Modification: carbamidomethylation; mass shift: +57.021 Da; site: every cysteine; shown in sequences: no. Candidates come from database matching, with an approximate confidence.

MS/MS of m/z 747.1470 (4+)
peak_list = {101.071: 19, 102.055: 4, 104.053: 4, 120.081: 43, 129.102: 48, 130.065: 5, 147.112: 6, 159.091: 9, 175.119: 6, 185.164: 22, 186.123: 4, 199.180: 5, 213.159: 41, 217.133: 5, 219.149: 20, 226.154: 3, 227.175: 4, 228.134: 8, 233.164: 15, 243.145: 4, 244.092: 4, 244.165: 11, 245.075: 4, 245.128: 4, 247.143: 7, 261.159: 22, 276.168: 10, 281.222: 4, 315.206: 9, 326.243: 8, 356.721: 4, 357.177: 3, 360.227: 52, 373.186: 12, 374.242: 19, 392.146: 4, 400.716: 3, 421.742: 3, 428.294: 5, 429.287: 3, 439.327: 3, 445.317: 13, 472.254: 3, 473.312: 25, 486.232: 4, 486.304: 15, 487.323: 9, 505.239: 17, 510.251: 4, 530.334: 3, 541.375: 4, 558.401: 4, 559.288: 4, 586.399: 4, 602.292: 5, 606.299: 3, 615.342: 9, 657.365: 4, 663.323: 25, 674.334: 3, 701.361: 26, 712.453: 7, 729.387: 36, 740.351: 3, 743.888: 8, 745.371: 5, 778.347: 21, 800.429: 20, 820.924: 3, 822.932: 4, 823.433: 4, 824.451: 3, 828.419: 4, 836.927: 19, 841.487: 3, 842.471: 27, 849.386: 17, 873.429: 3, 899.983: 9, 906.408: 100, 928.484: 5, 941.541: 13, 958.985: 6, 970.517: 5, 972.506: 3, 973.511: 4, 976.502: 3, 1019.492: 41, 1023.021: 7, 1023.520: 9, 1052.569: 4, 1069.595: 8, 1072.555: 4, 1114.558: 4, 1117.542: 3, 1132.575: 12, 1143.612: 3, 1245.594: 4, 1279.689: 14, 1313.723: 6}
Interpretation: KFNDPVVQADMKLWPFQVINEGGKPK
Est. probability: 0.99
Other possibilities: none
PTMs: none; Formula: C138H213N35O37S; Monoisotopic mass: 2984.5582 Da; Precursor mass error: +0.2 ppm; Explained intensity: 41%; Backbone bonds with an ion: 19 of 25; Source protein: Heat shock 70 kDa protein 1-like (HSPA1L, P34931); Protein positions: 79-104; Organism: Homo sapiens; Precursor neutral mass: 2984.559 Da; Residues the ladder does not order: K1-F2, N3-D4, A9-D10, K12-L13, P15-F16, G23-K24
Assignments:
* 101.071 = imm Q
* 102.055 = imm E
* 104.053 = imm M
* 120.081 = imm F
* 129.102 = y1-H2O
* 147.112 = y1
* 159.091 = imm W
* 226.154 = y2-H2O
* 243.145 = int. GGK
* 244.092 = int. EGG
* 244.165 = y2
* 276.168 = b2
* 357.177 = int. INE
* 373.186 = b3-NH3
* 400.716 = b7++
* 421.742 = y8++
* 429.287 = y4
* 472.254 = int. PFQV
* 486.304 = y5
* 505.239 = b4
* 602.292 = b5
* 615.342 = y6
* 657.365 = y12++
* 701.361 = b6
* 729.387 = y7
* 743.888 = b13++
* 800.429 = b7
* 824.451 = y8-H2O
* 828.419 = b14-NH3++
* 836.927 = b14++
* 842.471 = y8
* 928.484 = b8
* 941.541 = y9
* 958.985 = b16++
* 1023.021 = b17++
* 1023.520 = b17++ 13C
* 1052.569 = y10-NH3
* 1069.595 = y10
* 1072.555 = b18++
* 1114.558 = b10
* 1245.594 = b11
* 1313.723 = y12

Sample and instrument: Origin (species): Homo sapiens. The sample: material: ejaculated spermatozoa. Protease: trypsin. Fragmentation mode: HCD.